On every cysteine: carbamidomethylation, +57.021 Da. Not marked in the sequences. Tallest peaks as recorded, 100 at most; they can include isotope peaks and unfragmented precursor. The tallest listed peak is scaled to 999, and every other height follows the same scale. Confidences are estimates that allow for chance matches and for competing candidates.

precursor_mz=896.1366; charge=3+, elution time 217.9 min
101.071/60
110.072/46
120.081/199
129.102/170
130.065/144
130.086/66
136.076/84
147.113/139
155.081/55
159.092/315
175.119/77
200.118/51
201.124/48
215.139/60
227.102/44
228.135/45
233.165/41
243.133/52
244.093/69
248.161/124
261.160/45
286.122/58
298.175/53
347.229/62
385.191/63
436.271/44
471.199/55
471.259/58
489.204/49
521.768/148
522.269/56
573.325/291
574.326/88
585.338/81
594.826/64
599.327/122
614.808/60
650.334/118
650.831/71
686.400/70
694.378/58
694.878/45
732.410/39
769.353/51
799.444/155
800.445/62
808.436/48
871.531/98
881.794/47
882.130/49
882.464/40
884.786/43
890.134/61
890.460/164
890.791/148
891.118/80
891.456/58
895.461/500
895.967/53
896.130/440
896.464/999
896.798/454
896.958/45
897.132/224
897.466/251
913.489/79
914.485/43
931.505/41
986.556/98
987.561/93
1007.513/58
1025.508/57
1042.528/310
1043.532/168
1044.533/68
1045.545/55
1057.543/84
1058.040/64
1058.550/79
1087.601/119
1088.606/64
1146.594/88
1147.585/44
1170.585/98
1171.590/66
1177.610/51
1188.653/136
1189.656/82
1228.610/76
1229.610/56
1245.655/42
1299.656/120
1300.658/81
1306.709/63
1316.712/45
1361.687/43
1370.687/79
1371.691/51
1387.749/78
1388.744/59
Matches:
- (+43.01)-RSALQSINEWAAQTTDGKLPEVTK - 0.99
Formula: C115H188N34O40
Mass error: +5.9 ppm
Backbone bonds with an ion: 17 of 23
Protein: Serpin H1 (SERPINH1, P50454)
Taxon: Homo sapiens
Measured neutral mass: 2685.388 Da
Order taken from the database: S2-Q5, S6-I7, G17-K18, P20-E21
Labelled peaks:
896.464: parent 3+ iso1
896.798: parent 3+ iso2
896.130: parent 3+
159.092: imm(W)
1042.528: b9
573.325: y5
897.132: parent 3+ iso3
129.102: y1-H2O
1043.532: b9 iso1
890.460: parent-NH3 3+
799.444: b7
890.791: parent-NH3 3+ iso1
521.768: b9 2+
147.113: y1
1188.653: y11
248.161: y2
599.327: b5
1299.656: b11
1087.601: y10
650.334: b11 2+
1170.585: b21 2+
871.531: y8
986.556: y9
987.561: y9 iso1
574.326: y5 iso1
1057.543: b19 2+
1189.656: y11 iso1
1300.658: b11 iso1
891.118: parent-NH3 3+ iso2
1058.550: b19 2+ iso2
1370.687: b12
913.489: b8
1387.749: y13
1228.610: b10
650.831: b11 2+ iso1
686.400: y6
244.093: int(NE)
1044.533: b9 iso2
130.086: y1-NH3
1088.606: y10 iso1
594.826: y11 2+
1058.040: b19 2+ iso1
347.229: y3
800.445: b7 iso1
890.134: parent-H2O 3+
614.808: b10 2+
101.071: imm(Q)
1388.744: y13 iso1
891.456: parent-NH3 3+ iso3
694.378: y13 2+
1025.508: b9-NH3
522.269: b9 2+ iso1
1229.610: b10 iso1
1045.545: b9 iso3
200.118: b1
1371.691: b12 iso1
201.124: int(SI)
228.135: int(IN)
694.878: y13 2+ iso1
1316.712: y12
227.102: int(PE)
436.271: y8 2+
914.485: b8 iso1

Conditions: Species sampled: Homo sapiens. The sample: material: cell line; strain: SNU119. Enzyme used for proteolysis: trypsin. The technique used to fragment the peptides was HCD.